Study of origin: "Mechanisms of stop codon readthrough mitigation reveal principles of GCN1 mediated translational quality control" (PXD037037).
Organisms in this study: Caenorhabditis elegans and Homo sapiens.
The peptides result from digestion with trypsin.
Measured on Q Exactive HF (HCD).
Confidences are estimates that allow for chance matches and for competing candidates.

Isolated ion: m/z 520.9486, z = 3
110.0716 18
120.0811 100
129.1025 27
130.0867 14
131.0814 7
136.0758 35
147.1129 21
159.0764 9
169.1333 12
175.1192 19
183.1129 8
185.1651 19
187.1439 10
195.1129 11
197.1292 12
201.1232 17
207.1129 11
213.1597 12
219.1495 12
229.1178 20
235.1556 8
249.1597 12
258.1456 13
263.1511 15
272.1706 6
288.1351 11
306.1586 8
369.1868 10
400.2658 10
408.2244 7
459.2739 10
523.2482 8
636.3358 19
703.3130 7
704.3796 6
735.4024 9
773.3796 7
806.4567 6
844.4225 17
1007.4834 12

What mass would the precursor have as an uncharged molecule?
Applying (m/z − 1.00728) × 3 yields 1559.824 Da.

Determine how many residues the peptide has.
Number of residues: 13.

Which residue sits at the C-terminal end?
That is arginine (R).

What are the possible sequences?
- LDLVLYAEEDKPR | very high

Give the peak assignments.
y1 +R 175.1192
y2 +P 272.1706
y3 +K 400.2658
y4++ +D 258.1456
y6 +EE 773.3796
y7 +A 844.4225
y8 +Y 1007.4834
b2 +LD 229.1178
b11-H2O++ 636.3358
a2 201.1232
imm Y 136.0758

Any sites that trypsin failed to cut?
No missed sites.

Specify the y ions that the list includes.
y1, y2, y3, y4, y6, y7 and y8.

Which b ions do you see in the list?
b2.

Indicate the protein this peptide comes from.
Tyrosine-protein phosphatase vhp-1 (vhp-1, Q10038, Caenorhabditis elegans), residues 85 to 97.